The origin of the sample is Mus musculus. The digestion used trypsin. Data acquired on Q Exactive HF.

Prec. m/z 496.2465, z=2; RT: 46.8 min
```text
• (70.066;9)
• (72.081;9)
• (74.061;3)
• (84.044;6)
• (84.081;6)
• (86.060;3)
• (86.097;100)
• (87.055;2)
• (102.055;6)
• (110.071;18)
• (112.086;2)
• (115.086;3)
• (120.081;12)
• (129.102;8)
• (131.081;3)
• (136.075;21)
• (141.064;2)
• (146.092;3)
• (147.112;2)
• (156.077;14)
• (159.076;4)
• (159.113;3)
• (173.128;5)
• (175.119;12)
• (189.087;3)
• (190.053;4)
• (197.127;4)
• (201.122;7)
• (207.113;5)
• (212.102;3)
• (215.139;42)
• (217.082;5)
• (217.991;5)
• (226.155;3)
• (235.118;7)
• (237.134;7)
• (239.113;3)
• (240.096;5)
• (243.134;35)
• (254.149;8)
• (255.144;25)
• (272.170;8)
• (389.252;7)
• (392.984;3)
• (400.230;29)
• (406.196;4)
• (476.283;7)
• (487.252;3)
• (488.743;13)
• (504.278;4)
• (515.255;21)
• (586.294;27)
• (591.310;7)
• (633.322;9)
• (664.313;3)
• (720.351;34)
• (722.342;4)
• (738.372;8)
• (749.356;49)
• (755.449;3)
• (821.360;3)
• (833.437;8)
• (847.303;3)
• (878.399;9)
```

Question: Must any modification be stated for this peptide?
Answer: No reportable modification.

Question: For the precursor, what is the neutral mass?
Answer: The expression (m/z − 1.00728) × 2 evaluates to 990.478 Da.

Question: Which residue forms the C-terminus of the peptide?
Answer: The residue is arginine (R).

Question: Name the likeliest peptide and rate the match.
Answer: LEYADGAPR
Posterior probability: 0.99

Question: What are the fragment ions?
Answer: 70.07 is imm. P, 84.04 is imm. E-H2O, 86.10 is imm. L/I, 102.06 is imm. E, 112.09 is imm. R-NH3, 136.08 is imm. Y, 175.12 is y1, 215.14 is a2, 243.13 is b2, 255.14 is y2-NH3, 272.17 is y2, 400.23 is y4, 406.20 is b3, 515.26 is y5, 586.29 is y6, 749.36 is y7, 878.40 is y8

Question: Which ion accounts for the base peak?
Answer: At m/z 86.097: imm. L/I, corresponding to the immonium ion of leucine or isoleucine.

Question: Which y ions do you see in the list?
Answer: y1, y2, y4, y5, y6, y7 and y8.

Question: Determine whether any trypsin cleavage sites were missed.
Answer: No.